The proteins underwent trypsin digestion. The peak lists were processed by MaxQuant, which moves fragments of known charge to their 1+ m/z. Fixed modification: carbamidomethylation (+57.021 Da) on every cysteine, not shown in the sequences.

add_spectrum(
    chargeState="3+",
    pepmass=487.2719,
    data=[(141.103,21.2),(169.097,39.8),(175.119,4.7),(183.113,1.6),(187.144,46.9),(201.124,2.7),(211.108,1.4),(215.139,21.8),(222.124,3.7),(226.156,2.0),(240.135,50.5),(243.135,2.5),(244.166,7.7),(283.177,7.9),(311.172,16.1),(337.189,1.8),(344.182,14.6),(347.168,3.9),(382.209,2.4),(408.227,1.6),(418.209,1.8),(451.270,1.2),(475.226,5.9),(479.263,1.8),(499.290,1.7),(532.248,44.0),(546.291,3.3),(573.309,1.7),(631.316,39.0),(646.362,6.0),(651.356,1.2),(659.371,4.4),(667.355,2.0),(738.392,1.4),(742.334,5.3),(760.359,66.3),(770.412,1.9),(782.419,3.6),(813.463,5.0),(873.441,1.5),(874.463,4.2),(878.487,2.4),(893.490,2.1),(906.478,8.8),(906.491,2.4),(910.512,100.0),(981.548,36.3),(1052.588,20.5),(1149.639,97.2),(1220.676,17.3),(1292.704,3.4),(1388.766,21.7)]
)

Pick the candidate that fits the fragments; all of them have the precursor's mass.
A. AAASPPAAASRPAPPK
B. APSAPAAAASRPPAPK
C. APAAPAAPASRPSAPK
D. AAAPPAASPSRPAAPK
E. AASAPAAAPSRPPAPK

Select C (APAAPAAPASRPSAPK). Matches (b and y ions) = 3 for A, 5 for B, 16 for C, 11 for D and 4 for E.

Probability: 99%
Ion assignments:
a2	141.103
b2	169.097
b3-H2O	222.124
y2-H2O	226.156
b3	240.135
y2	244.166
a4	283.177
b4	311.172
internal-PAAP	337.189
b5	408.227
a6	451.270
b6	479.263
y5	499.290
b13 2+	573.309
y14 2+	646.362
y8	813.463
y9-NH3	893.490
y9	910.512
y10	981.548
y11	1052.588
y12	1149.639
y13	1220.676
y15	1388.766